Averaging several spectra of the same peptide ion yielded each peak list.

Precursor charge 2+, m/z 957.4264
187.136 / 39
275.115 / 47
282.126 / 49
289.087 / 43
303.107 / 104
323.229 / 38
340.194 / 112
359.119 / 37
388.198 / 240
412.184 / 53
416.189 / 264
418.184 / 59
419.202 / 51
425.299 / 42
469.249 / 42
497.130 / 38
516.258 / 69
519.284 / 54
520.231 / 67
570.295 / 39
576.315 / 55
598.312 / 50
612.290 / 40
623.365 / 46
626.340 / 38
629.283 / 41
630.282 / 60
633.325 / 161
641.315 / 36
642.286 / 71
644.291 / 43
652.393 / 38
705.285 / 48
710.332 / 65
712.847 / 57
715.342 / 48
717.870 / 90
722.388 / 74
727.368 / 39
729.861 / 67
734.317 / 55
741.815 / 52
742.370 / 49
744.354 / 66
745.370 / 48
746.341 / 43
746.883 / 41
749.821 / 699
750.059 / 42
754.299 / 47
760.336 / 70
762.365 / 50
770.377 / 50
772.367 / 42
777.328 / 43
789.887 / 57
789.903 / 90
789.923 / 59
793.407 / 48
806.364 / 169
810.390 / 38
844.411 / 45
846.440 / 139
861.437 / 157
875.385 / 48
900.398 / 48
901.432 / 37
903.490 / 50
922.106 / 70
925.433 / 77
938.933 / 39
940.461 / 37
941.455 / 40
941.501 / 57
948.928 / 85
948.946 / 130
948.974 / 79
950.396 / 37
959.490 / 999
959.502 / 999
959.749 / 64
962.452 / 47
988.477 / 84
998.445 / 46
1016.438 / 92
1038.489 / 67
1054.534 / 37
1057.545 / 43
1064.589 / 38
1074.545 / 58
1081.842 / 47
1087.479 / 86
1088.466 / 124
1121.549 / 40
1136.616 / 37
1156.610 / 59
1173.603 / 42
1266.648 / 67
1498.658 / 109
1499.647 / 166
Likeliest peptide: GGGMIPEGQAGGC[Carbamidomethyl]LC[Carbamidomethyl]FFR
Match confidence: 0.99
Chemical formula: C81H124N24O24S3; Theoretical neutral mass: 1912.8382 Da; Intensity explained: 26%; Bond coverage: 9 of 17; Order not shown by the fragments: G3-M4, P6-E7, G8-Q9, G11-C13, F16-R18
Fragment matches:
- y3, 469.249
- y4, 629.283
- y5, 742.370
- y8, 1016.438
- y9, 1087.479
- y13, 1498.658
- y13 2+, 749.821
- y14 2+, 806.364
- y16 2+, 900.398
- b4, 303.107
- b5, 416.189
- b7, 642.286
- a4, 275.115
- a5, 388.198
- p-NH3 2+, 948.928
- int(PEGQ), 412.184
- y13 isotope, 1499.647

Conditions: Organism: Zea mays. Fragmented by CID.